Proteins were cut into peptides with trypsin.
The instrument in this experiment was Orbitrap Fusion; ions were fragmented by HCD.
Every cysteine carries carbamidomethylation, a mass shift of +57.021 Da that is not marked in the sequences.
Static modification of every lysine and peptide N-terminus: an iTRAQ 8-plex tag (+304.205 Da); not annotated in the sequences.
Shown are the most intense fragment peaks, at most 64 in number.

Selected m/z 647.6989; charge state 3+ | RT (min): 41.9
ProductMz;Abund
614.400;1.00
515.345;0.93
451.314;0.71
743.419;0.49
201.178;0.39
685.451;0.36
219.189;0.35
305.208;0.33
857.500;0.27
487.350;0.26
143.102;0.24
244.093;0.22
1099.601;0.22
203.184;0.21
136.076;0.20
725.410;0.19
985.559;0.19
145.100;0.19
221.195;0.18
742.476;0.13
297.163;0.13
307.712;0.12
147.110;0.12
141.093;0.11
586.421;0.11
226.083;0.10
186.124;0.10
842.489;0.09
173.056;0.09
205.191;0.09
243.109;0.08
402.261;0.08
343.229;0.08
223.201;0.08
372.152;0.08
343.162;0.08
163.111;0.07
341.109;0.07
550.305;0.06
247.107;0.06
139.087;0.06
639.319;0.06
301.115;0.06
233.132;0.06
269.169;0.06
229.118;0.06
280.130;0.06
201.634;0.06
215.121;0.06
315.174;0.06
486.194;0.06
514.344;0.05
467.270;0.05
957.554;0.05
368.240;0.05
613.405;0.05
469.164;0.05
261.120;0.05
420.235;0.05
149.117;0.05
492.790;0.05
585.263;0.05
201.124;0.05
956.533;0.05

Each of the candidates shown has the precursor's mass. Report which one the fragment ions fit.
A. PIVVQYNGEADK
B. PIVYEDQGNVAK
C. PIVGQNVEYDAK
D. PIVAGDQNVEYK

Option D.

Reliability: 0.99
Fragment ions: y1 = 451.314 | y3 = 743.419 | y4 = 842.489 | y5 = 956.533 | b1 = 402.261 | b2 = 515.345 | b4 = 685.451 | b5 = 742.476 | b6 = 857.500 | b7 = 985.559 | b8 = 1099.601 | y3-18 = 725.410 | a2 = 487.350 | a3 = 586.421 | int(GD) = 173.056 | int(VE-28) = 201.124 | int(VE) = 229.118 | int(QN) = 243.109 | int(DQ) = 244.093 | int(GDQ) = 301.115 | int(NVE) = 343.162 | int(AGDQ) = 372.152 | immonium Y = 136.076